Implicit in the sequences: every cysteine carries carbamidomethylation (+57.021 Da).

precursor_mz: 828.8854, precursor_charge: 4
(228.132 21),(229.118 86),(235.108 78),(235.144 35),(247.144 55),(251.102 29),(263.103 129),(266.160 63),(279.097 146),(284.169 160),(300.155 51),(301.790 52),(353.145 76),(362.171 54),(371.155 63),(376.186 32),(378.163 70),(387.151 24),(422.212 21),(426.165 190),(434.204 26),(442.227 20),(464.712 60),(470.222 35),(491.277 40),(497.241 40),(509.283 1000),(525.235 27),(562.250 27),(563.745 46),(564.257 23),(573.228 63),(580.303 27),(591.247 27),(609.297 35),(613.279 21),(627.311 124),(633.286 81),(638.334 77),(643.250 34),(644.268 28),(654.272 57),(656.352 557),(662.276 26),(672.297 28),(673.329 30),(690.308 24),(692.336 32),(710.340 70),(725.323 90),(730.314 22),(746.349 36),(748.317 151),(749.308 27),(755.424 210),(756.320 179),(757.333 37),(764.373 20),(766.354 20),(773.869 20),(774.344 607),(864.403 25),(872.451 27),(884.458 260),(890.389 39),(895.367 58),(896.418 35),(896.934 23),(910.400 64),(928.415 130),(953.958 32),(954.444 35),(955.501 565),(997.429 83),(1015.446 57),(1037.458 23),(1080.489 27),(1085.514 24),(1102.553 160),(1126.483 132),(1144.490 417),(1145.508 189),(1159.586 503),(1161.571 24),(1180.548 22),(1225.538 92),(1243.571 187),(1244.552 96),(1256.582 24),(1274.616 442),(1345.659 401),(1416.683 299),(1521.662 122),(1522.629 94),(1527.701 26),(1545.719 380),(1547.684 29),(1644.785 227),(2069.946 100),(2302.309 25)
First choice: LGLGGGGDM[Oxidation]PGSEVYDFVEAADGFAEVFPQHK - 99%
Modifications: oxidation on M9; Chemical formula: C148H214N36O49S; Calculated mass: 3311.5081 Da; Precursor mass error: +1.3 ppm; Intensity explained: 81%; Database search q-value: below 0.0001; Protein: Plasma membrane ATPase (SMACR_02399, A0A8S8ZI81); Location: 586-617; Species: Sordaria macrospora; Neutral mass: 3311.512 Da; Order not fixed by the main ion series: L1-D8, P10-G11, P29-Q30, H31-K32
Peak annotations: 284.169 is y2; 509.283 is y4; 656.352 is y5; 755.424 is y6; 884.458 is y7; 955.501 is y8; 1102.553 is y9; 1159.586 is y10; 580.303 is y10++; 1274.616 is y11; 1345.659 is y12; 673.329 is y12++; 1416.683 is y13; 1545.719 is y14; 1644.785 is y15; 953.958 is y17++; 2069.946 is y18; 627.311 is b8; 774.344 is b9; 928.415 is b11; 1015.446 is b12; 1144.490 is b13; 1243.571 is b14; 1521.662 is b16; 266.160 is y2-H2O; 1256.582 is y11-H2O; 1527.701 is y14-H2O; 764.373 is y14-H2O++; 609.297 is b8-H2O; 756.320 is b9-H2O; 910.400 is b11-H2O; 997.429 is b12-H2O; 1080.489 is b13-CH4SO; 1126.483 is b13-H2O; 1225.538 is b14-H2O; 746.349 is a9; 228.132 is internal GLG; 229.118 is internal EV; 235.108 is internal DF-CO; 247.144 is internal FV; 251.102 is internal YD-CO; 263.103 is internal DF; 279.097 is internal YD; 300.155 is internal VEA; 362.171 is internal DFV; 371.155 is internal PGSE; 376.186 is internal FVE; 378.163 is internal VYD; 387.151 is internal EAAD; 426.165 is internal YDF; 470.222 is internal PGSEV; 525.235 is internal VYDF; 633.286 is internal PGSEVY

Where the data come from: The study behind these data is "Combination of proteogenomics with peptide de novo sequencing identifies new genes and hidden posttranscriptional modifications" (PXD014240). The sample derives from Sordaria macrospora. Recorded for this sample: strain: R19027 (wild type); genotype: wild type; genome: PRJNA391581; material: mycelium; time: 7 days; medium: BMM liquid medium; method: trypsin digestion, pH 8. The proteins underwent trypsin digestion.